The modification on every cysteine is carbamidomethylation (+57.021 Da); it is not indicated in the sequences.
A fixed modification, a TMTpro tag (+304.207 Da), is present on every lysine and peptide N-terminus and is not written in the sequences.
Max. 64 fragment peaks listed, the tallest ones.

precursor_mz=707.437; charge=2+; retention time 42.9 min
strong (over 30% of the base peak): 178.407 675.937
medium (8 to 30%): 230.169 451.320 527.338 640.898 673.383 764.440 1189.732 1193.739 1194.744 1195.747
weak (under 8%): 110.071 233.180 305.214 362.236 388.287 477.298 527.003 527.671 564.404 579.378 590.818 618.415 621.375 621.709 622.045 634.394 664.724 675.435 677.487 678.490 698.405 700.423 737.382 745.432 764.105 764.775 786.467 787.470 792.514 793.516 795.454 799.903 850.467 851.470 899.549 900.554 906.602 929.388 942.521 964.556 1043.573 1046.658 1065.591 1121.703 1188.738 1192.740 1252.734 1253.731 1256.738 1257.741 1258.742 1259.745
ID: GM(ox)LDLLK
Probability: 90%
Also possible: none in contention
Chemical formula: C51[13C]14H114N10[15N]4O17S
Theoretical neutral mass: 1412.8558 Da
Protein: MAP kinase-activating death domain protein (MADD, Q8WXG6)
Residues whose order the peaks leave open: M2-L3
Peak identities: y(1) at 451.320, b(4)-CH4SO at 673.383, tag ion at 305.214, precursor-CH4SO++ at 675.435, y(3) at 677.487, y(2) at 564.404, b(5)-CH4SO at 786.467, b(4) at 737.382, b(1) at 362.236, b(6)-CH4SO at 899.549, b(5) at 850.467, y(4) at 792.514

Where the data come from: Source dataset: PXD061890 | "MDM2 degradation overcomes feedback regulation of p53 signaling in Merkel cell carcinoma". Sample organism: Homo sapiens. Peptides were generated by digestion with trypsin. Instrument and fragmentation method: Orbitrap Fusion Lumos, HCD.